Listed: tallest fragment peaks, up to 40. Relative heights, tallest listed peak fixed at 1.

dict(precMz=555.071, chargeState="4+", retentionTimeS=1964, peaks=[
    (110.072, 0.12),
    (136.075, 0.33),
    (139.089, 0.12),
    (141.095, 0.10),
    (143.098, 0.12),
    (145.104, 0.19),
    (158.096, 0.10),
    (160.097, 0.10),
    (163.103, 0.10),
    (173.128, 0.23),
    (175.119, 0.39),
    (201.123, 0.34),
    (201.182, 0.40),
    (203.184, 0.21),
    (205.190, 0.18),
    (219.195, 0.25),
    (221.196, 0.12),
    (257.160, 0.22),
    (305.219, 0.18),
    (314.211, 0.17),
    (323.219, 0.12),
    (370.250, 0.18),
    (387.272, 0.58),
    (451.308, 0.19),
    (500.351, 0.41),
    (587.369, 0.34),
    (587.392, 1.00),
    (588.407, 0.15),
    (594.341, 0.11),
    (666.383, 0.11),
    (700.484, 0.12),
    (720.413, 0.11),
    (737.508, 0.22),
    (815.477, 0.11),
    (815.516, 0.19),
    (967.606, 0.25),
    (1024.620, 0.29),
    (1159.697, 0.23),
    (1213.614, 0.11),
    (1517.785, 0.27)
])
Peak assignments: {"587.392": "y5+", "387.272": "y3+", "500.351": "y4+", "175.119": "y1+", "201.123": "internal IS", "136.075": "imm Y", "1024.620": "b4+", "1517.785": "b9+", "967.606": "b3+", "173.128": "internal IS-CO", "737.508": "b1+", "257.160": "y2-NH3+", "370.250": "y3-NH3+", "700.484": "y6+", "666.383": "b7++", "594.341": "b5++"}
First choice: (+304.21)-K(+304.21)TEGYSGADISIIVR
Probability correct: 99%
PTMs: an iTRAQ 8-plex tag on the N-terminus and an iTRAQ 8-plex tag on K1
Elemental formula: C84[13C]14H165N25[15N]2O30
Share of listed intensity explained: 56%
Protein's organism: Felis catus

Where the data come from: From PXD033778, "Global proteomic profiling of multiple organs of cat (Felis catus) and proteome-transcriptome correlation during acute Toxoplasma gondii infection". The material is from Felis catus. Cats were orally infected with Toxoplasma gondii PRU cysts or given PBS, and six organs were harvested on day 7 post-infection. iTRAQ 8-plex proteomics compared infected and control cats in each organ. Sample conditions: time: 7 days post-infection. The digestion used trypsin. Acquisition was done on TripleTOF 5600.